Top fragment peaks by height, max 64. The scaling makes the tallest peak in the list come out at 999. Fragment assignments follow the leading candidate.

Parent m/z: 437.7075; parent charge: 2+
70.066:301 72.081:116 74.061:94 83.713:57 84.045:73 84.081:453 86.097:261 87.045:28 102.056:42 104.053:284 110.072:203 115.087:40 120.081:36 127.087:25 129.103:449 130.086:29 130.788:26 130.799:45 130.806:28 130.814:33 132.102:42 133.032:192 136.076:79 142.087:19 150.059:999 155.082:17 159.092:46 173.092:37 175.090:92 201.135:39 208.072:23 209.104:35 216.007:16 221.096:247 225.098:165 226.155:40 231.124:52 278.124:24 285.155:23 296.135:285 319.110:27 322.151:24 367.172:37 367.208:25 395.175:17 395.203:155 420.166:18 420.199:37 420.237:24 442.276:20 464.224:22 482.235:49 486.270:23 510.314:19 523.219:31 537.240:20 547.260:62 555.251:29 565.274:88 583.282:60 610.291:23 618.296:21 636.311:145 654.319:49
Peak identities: 150.059: y_1 | 221.096: y_2 | 225.098: b_2 | 296.135: b_3 | 395.203: b_4 | 482.235: b_5 | 583.282: b_6 | 654.319: b_7 | 278.124: b_3-H2O | 464.224: b_5-H2O | 565.274: b_6-H2O | 636.311: b_7-H2O | 367.208: a_4 | 155.082: int(TA-H2O) | 173.092: int(TA) | 209.104: int(HA) | 72.081: Imm-V | 74.061: Imm-T | 104.053: Imm-M | 110.072: Imm-H
Peptide candidates:
1. SHAVSTAAM | 99%
Modifications: none
Molecular formula: C35H59N11O13S
Calculated mass: 873.4015 Da
Precursor mass error: -1.1 ppm
Share of listed intensity explained: 51%
Bonds covered: 7 of 8
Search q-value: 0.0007

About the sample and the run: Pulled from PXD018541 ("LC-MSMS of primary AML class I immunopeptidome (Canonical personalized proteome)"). Origin (species): Homo sapiens. The sample: material: leukemic blasts; clinical group: acute myeloid leukemia; extract: MHC class I peptides. No protease digestion was performed before the peptides were measured. The mass spectrometer used for acquisition was Q Exactive HF.